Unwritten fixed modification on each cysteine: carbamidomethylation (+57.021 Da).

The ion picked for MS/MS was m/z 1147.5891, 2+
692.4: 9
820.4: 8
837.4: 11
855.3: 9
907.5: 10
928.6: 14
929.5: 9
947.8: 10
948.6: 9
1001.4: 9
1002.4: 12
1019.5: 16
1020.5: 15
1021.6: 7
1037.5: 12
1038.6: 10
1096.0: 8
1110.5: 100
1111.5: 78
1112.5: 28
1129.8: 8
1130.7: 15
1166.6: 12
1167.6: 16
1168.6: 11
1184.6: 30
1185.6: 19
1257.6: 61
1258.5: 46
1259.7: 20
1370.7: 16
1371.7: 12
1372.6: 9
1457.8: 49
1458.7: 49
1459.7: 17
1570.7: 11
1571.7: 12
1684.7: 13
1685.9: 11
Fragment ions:
ion	m/z
y5	692.4
y6 +Y	855.3
y9 +PSA	1110.5
y10 +F	1257.6
y11 +L	1370.7
y12 +S	1457.8
y13 +L	1570.7
y14 +N	1684.7
b8	837.4
b10 +SL	1037.5
b11 +F	1184.6
b8-NH3	820.4
b9-NH3	907.5
b10-H2O	1019.5
b11-H2O	1166.6
b11-NH3	1167.6
b10 iso1	1038.6
y9 iso1	1111.5
b11-NH3 iso1	1168.6
b11 iso1	1185.6
y10 iso1	1258.5
y11 iso1	1371.7
y12 iso1	1458.7
y13 iso1	1571.7
y14 iso1	1685.9
First choice: LDGNPINLSLFPSAYFCLPR [90%]
Theoretical neutral mass: 2293.1565 Da; Explained intensity: 77%; Source protein: Opticin (OPTC, Q9UBM4); Residues: 306-325; Neutral mass: 2293.164 Da

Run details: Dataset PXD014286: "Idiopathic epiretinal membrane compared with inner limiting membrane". Species of origin: Homo sapiens. Conditions of this sample: material: epiretinal membrane; clinical group: idiopathic epiretinal membrane. The proteins had been digested by trypsin. MS2 spectra: CID, acquired on Orbitrap Fusion. MS2 resolution: low (0.5 m/z tolerance).